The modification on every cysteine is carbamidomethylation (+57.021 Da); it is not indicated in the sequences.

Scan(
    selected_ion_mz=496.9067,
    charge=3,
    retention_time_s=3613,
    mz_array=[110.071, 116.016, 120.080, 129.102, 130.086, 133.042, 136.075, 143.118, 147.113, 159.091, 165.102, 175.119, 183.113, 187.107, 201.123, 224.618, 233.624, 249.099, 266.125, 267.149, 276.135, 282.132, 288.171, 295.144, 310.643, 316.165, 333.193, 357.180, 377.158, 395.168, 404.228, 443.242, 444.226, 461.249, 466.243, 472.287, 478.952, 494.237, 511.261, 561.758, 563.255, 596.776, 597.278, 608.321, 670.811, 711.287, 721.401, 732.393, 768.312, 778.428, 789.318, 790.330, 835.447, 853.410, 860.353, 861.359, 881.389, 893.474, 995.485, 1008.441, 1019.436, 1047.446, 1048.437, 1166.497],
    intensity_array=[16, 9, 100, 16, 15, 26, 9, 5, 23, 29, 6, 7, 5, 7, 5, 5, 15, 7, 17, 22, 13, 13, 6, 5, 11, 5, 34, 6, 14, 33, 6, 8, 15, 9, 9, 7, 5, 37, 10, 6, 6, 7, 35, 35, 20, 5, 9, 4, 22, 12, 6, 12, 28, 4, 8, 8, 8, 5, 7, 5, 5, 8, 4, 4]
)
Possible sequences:
1) HQEVCGGLFQWK, probability 0.99
Elemental formula: C67H97N19O18S
Calculated mass: 1487.6980 Da
Cleavages seen: 10 of 11
Peak labels: 110.07 (immonium H), 120.08 (immonium F), 129.10 (y1-H2O), 130.09 (y1-NH3), 133.04 (immonium C(cam)), 147.11 (y1), 159.09 (immonium W), 249.10 (b2-NH3), 266.13 (b2), 276.14 (internal FQ), 316.17 (y2-NH3), 333.19 (y2), 357.18 (internal QEV), 377.16 (b3-H2O), 395.17 (b3), 443.24 (y3-H2O), 444.23 (y3-NH3), 461.25 (y3), 466.24 (a4), 494.24 (b4), 608.32 (y4), 711.29 (b6), 721.40 (y5), 768.31 (b7), 778.43 (y6), 835.45 (y7), 881.39 (b8), 995.49 (y8)

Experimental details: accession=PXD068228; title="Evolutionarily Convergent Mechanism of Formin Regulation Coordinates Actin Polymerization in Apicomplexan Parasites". Taxonomy: Toxoplasma gondii ME49. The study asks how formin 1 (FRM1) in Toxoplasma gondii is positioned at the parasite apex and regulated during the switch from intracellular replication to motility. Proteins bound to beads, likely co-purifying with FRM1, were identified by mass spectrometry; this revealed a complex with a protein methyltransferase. Recorded for this sample: strain: ME49; extract: in-gel tryptic digest. Proteins were proteolysed with trypsin. Tandem mass spectra were obtained on Orbitrap Eclipse.